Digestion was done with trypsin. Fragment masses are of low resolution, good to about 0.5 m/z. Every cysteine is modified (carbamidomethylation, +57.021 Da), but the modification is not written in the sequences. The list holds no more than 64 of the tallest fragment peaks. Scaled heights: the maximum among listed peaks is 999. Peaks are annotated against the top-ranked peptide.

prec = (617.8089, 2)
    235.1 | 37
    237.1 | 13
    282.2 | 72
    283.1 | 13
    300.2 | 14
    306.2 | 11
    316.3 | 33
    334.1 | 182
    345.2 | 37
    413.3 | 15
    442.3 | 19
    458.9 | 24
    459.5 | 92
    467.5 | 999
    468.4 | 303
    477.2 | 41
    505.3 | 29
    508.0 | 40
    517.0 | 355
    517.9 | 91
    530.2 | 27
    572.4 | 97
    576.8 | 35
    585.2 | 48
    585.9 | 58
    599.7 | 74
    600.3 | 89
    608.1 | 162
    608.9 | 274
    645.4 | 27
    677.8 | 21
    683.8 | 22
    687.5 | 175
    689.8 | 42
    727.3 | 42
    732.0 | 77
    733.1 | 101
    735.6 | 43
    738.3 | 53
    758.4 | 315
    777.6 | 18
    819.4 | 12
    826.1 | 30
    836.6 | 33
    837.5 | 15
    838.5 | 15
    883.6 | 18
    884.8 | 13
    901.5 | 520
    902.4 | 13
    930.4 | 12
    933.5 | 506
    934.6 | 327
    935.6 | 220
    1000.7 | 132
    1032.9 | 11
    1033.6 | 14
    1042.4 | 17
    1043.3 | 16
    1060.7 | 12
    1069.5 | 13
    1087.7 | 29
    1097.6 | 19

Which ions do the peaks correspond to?
  345.2 y3
  459.5 y4
  572.4 y5
  687.5 y6
  758.4 y7
  901.5 y8
  1000.7 y9
  1087.7 y10
  235.1 b2
  334.1 b3
  477.2 b4
  316.3 b3-H2O
  530.2 b5-H2O
  645.4 b6-H2O
  608.9 p-H2O(2+)
  902.4 y8+i

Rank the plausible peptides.
M(ox)SVE(me)ADINGLR - fairly high, 90%

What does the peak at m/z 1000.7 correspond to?
It is y9 at m/z 1000.7: the last 9 residues (VEADINGLR), charge 1+.

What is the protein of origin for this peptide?
Keratin, type I cytoskeletal 14 (KRT14, P02533), residues 212 to 222; the same sequence is also encoded elsewhere (other genes: 1).

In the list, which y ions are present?
y3, y4, y5, y6, y7, y8, y9 and y10.

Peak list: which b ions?
b2, b3 and b4.